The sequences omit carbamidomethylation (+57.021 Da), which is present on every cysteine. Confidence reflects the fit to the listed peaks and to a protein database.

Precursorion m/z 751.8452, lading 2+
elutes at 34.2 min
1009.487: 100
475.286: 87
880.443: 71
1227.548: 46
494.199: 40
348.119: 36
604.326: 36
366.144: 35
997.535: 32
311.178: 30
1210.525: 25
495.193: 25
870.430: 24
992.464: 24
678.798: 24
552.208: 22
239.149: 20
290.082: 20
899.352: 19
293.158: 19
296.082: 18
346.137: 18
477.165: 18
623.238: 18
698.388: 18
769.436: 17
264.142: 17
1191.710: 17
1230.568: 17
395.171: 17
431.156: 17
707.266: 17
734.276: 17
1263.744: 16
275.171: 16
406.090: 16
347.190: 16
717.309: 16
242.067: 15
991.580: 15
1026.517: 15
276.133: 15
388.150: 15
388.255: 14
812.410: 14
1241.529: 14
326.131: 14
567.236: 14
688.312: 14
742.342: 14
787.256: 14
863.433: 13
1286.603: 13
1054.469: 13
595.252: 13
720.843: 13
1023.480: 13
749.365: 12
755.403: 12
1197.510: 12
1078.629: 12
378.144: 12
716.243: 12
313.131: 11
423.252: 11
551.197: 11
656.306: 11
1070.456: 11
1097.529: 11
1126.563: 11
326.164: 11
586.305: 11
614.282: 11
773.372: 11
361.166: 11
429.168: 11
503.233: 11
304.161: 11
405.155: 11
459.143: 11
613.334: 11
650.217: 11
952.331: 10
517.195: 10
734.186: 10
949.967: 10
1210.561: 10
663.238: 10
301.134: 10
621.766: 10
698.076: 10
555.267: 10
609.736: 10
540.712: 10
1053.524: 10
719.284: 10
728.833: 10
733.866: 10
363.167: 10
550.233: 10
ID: AGFW[+31.9898]EEFESLQK, probability 0.90
Mods: dioxidation on W4; Formula: C69H95N15O23; Monoisotopic mass: 1501.6725 Da; Explained intensity: 32%; Cleavages seen: 7 of 11; From protein: Tyrosine-protein phosphatase non-receptor type 6 (Ptpn6, P29351); Residues: 242-253; Species: Mus musculus; Measured neutral mass: 1501.676 Da
Fragment matches: 275.171 = y2, 276.133 = b3, 388.255 = y3, 475.286 = y4, 494.199 = b4, 552.208 = GFW[+31.9898]E internal, 595.252 = a5, 604.326 = y5, 614.282 = y9 2+, 623.238 = b5, 678.798 = y10-H2O 2+, 734.276 = b6-H2O, 880.443 = y7, 899.352 = b7, 992.464 = y8-NH3, 1009.487 = y8, 1227.548 = y9

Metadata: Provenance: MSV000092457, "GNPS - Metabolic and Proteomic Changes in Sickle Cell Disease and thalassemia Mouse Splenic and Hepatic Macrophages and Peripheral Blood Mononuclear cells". The sample was obtained from Mus musculus. Conditions of this sample: material: spleen macrophages; health: beta-thalassemia; genotype: Hbbth3/+ (heterozygous beta1/beta2 globin deletion). Proteins were proteolysed with trypsin. Analysis was carried out on timsTOF Pro 2.